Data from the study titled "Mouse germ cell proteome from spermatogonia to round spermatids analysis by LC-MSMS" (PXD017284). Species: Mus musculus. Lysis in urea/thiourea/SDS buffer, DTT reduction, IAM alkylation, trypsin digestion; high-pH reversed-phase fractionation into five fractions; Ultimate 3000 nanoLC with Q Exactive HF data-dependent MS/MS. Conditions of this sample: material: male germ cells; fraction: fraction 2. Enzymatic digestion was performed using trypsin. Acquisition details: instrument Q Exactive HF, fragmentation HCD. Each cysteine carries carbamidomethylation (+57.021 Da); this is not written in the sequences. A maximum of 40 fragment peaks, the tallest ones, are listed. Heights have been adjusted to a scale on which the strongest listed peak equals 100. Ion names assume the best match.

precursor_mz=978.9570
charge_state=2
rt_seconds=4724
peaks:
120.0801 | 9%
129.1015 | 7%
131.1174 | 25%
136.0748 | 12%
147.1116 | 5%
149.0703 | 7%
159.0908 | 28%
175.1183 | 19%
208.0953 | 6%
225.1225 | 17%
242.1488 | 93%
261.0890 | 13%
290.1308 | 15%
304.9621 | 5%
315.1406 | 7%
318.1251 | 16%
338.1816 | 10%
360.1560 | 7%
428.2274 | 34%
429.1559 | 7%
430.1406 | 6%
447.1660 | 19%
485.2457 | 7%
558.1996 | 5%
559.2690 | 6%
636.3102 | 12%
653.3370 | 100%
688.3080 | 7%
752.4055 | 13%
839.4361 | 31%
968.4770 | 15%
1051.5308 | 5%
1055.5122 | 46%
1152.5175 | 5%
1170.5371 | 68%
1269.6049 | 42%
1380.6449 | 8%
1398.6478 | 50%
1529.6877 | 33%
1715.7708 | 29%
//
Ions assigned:
mz,ion
120.0801,F immonium
136.0748,Y immonium
159.0908,W immonium
175.1183,y1
225.1225,b2-17
242.1488,b2
261.0890,ME internal
290.1308,WM-28 internal
318.1251,WM internal
338.1816,y2
360.1560,MEV internal
428.2274,b3
429.1559,WME-18 internal
447.1660,WME internal
485.2457,y3
559.2690,b4
636.3102,y5-17
653.3370,y5
688.3080,b5
752.4055,y6
839.4361,y7
968.4770,y8
1055.5122,y9
1152.5175,y10-18
1170.5371,y10
1269.6049,y11
1380.6449,y12-18
1398.6478,y12
1529.6877,y13
1715.7708,y14
Sequence: LQWMEVDSESVPAFYR
Match confidence: very strong
Other possibilities: none in contention
Mods: none | Formula: C89H129N21O27S | Calculated monoisotopic mass: 1955.9087 Da | Error: -4.8 ppm | Share of listed intensity explained: 91% | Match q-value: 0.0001 | Observed mass: 1955.899 Da